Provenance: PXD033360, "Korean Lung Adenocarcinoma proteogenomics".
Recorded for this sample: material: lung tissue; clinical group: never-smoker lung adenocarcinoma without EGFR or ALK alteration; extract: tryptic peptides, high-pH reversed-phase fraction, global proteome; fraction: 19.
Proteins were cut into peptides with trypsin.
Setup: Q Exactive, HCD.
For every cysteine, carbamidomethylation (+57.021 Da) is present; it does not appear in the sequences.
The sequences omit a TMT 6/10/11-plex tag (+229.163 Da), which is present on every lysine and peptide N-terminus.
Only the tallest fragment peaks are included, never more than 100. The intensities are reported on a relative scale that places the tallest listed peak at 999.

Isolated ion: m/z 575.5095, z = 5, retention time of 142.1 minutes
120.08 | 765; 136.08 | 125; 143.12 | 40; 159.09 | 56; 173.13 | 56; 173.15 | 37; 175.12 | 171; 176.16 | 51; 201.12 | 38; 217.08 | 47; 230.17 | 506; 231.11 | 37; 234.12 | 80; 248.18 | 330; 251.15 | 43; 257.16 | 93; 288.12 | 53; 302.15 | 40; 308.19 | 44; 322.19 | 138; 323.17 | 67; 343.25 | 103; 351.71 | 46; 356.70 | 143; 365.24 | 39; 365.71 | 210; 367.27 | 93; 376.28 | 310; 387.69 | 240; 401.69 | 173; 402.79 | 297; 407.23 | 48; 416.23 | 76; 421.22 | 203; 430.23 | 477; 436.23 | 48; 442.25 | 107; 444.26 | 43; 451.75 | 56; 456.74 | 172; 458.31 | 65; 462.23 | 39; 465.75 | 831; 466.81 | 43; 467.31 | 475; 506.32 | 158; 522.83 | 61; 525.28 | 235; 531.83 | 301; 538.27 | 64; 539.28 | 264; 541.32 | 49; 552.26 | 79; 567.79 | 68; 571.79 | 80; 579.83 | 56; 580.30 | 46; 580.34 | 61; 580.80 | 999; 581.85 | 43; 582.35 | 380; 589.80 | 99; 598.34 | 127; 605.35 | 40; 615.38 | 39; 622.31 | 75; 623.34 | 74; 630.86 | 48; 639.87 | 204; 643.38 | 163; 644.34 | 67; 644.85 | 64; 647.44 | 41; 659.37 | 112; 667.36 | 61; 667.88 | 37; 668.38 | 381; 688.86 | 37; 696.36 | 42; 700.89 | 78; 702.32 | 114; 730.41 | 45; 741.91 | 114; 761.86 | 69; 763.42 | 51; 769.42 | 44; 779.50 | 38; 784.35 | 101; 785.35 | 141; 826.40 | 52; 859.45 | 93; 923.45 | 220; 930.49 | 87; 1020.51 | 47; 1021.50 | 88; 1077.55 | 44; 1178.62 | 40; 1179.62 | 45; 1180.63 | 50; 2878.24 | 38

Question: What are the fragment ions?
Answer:
- y1, 376.28
- y2²⁺, 367.27
- y3²⁺, 402.79
- y4²⁺, 467.31
- y5²⁺, 531.83
- y6²⁺, 582.35
- y7²⁺, 639.87
- y8²⁺, 668.38
- y9²⁺, 741.91
- b1, 343.25
- b2, 506.32
- b3, 643.38
- b3²⁺, 322.19
- b4, 730.41
- b4²⁺, 365.71
- b5, 859.45
- b5²⁺, 430.23
- b6, 930.49
- b6²⁺, 465.75
- b7, 1077.55
- b7²⁺, 539.28
- b8²⁺, 589.80
- b10²⁺, 696.36
- y4-H2O²⁺, 458.31
- y5-H2O²⁺, 522.83
- y7-H2O²⁺, 630.86
- y8-H2O²⁺, 659.37
- b4-H2O²⁺, 356.70
- b5-H2O²⁺, 421.22
- b6-H2O²⁺, 456.74
- b8-H2O²⁺, 580.80
- a3, 615.38
- int(TV-CO), 173.13
- int(TV), 201.12
- int(SE), 217.08
- int(SEA), 288.12
- int(FTVN), 462.23
- imm. F, 120.08
- imm. Y, 136.08
- intact tag, 230.17

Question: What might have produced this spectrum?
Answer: LYHSEAFTVNFGDTEEAKK (near certain)